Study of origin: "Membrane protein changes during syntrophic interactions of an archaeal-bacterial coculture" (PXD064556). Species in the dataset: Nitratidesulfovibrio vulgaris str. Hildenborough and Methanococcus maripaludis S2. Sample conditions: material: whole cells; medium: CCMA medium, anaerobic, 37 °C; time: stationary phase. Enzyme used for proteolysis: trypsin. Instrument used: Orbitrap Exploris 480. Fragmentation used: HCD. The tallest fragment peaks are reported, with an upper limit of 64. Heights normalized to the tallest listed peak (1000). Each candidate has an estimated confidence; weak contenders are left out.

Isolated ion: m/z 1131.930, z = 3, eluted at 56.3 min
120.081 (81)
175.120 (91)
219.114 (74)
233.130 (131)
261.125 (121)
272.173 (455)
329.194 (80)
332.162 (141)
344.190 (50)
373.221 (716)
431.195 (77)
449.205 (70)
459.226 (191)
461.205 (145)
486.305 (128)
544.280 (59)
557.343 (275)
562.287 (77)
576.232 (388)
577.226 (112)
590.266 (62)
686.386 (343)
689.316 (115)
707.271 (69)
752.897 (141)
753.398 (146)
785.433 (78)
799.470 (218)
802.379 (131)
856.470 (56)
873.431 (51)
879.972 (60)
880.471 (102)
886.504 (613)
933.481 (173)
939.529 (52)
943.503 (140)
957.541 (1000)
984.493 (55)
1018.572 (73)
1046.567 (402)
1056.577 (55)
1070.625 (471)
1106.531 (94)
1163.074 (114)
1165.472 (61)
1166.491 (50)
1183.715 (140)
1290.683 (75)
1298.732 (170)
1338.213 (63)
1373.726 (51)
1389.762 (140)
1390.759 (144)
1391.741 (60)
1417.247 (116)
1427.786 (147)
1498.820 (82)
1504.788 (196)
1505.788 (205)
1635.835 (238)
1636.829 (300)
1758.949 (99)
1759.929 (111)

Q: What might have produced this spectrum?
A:
  FATELSAGRLPFVDMPYAEDLIASLEALTPR	0.99

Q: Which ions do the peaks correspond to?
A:
y1: 175.120
y2: 272.173
y3: 373.221
y4: 486.305
y5: 557.343
y6: 686.386
y7: 799.470
y8: 886.504
y9: 957.541
y10: 1070.625
y11: 1183.715
y12: 1298.732
y13: 1427.786
y14: 1498.820
y16: 1758.949
y16^2: 879.972
b2: 219.114
b4: 449.205
b5: 562.287
b9: 933.481
b10: 1046.567
b12: 1290.683
b13: 1389.762
b14: 1504.788
b14^2: 752.897
b15: 1635.835
y9-H2O: 939.529
b4-H2O: 431.195
b5-H2O: 544.280
a10: 1018.572
int(PY-CO): 233.130
int(PY): 261.125
int(PYA): 332.162
int(PFVD): 459.226
int(PYAE): 461.205
int(PYAED): 576.232
int(PFVDM): 590.266
int(PYAEDL): 689.316
Imm-F: 120.081
b14^2 isotope: 753.398
y16^2 isotope: 880.471
b13 isotope: 1390.759
b14 isotope: 1505.788
b15 isotope: 1636.829

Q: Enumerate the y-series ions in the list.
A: y1, y2, y3, y4, y5, y6, y7, y8, y9, y10, y11, y12, y13, y14 and y16.

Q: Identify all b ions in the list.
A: b2, b4, b5, b9, b10, b12, b13, b14 and b15.

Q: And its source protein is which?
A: Glucose-6-phosphate isomerase (pgi, Q725H4, Nitratidesulfovibrio vulgaris), residues 36 to 66.